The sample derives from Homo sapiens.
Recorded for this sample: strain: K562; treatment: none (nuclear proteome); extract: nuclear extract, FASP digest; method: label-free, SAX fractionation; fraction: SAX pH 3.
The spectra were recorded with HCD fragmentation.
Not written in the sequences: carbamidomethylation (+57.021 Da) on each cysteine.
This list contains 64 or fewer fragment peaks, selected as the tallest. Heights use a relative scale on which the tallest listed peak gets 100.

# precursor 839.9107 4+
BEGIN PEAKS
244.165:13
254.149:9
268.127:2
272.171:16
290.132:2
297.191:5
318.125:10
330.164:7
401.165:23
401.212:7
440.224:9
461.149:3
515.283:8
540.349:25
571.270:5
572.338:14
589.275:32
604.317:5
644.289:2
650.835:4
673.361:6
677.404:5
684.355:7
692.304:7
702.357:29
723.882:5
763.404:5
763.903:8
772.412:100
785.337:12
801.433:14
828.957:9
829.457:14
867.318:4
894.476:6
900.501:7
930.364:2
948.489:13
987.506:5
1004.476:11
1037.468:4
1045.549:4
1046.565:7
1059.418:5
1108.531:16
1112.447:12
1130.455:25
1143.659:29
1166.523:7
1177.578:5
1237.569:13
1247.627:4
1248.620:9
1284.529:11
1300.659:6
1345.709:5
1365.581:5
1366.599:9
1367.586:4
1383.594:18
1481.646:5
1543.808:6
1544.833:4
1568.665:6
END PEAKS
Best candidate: TVGEQENGDEAPGVWMIPTSDPAANLHPAKPK
Posterior probability: 90%
Modified residues: none
Formula: C146H226N40O49S
Calculated monoisotopic mass: 3355.6143 Da
Mass error: -0.2 ppm
Cleavages seen: 15 of 31
Protein: DNA-dependent protein kinase catalytic subunit (PRKDC, P78527)
Protein's organism: Homo sapiens
Order taken from the database: T1-E6, N7-D9, P12-G13, S20-D21, P22-L26, P28-K30, P31-K32
Interpreted peaks: 244.165 y2 +PK | 540.349 y5 +PAK | 677.404 y6 +H | 1143.659 y11 | 572.338 y11 2+ | 1345.709 y13 +SD | 673.361 y13 2+ | 723.882 y14 2+ +T | 1543.808 y15 +P | 772.412 y15 2+ | 515.283 y15 3+ | 828.957 y16 2+ +I | 894.476 y17 2+ +M | 987.506 y18 2+ +W | 644.289 b6 | 930.364 b9 +NGD | 1059.418 b10 +E | 1130.455 b11 +A | 1284.529 b13 +PG | 1383.594 b14 +V | 763.404 y15-H2O 2+ | 763.903 y15-NH3 2+ | 1112.447 b11-H2O | 1365.581 b14-H2O | 254.149 internal PGV | 290.132 internal WM-CO | 297.191 internal PAK | 318.125 internal WM | 401.165 internal PTSD | 440.224 internal PGVW | 571.270 internal PGVWM | 604.317 internal PAANLH | 684.355 internal PGVWMI | 829.457 y16 2+ isotope